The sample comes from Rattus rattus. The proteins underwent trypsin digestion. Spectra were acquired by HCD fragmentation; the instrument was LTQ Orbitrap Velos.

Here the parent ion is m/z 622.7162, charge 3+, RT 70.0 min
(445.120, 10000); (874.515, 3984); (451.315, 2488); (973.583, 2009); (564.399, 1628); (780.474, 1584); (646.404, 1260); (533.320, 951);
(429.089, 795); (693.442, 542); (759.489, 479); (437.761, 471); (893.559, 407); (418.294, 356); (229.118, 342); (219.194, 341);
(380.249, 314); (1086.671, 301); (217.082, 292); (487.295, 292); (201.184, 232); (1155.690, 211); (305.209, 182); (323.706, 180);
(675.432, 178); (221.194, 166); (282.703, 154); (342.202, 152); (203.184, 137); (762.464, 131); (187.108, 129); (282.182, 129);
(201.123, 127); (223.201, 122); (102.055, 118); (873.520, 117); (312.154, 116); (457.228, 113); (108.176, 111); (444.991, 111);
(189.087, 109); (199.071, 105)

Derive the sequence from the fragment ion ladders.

Precursor (3+) at m/z 622.7162: neutral mass 1865.127 Da.

y ladder, read from the C-terminal end, beginning with water plus a proton (19.018):
y1 451.315: +432.297 = K(+304.21)
y2 564.399: +113.084 = L/I
y3 693.442: +129.043 = E
y4 780.474: +87.032 = S
y5 893.559: +113.085 = L/I
Subtract the last y ion from the whole peptide (MH+): 972.58 = an unresolved gap

Here is the b series, read from the N-terminus and starting from a proton (1.007):
b1 418.294: +417.287 = L/I with the terminal +304.21
b2 533.320: +115.026 = D
b3 646.404: +113.084 = L/I
b4 759.489: +113.085 = L/I
b5 874.515: +115.026 = D
b6 973.583: +99.068 = V
b7 1086.671: +113.088 = L/I

The matching sequence is [iTRAQ8plex]-LDILDVLSEIK[iTRAQ8plex], which has a calculated mass of 1865.133 Da. Caveat: nothing in these steps tells L from I.

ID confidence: 0.99
Labelled peaks: 451.315 = y1, 564.399 = y2, 282.703 = y2²⁺, 693.442 = y3, 780.474 = y4, 893.559 = y5, 418.294 = b1, 533.320 = b2, 646.404 = b3, 759.489 = b4, 874.515 = b5, 973.583 = b6, 1086.671 = b7, 675.432 = y3-H2O, 762.464 = y4-H2O, 1155.690 = b8-H2O, 189.087 = internal-SE-CO, 199.071 = internal-SE-H2O, 201.123 = internal-LS, 217.082 = internal-SE, 229.118 = internal-DI, 342.202 = internal-DIL, 457.228 = internal-DILD, 102.055 = immonium E, 305.209 = whole tag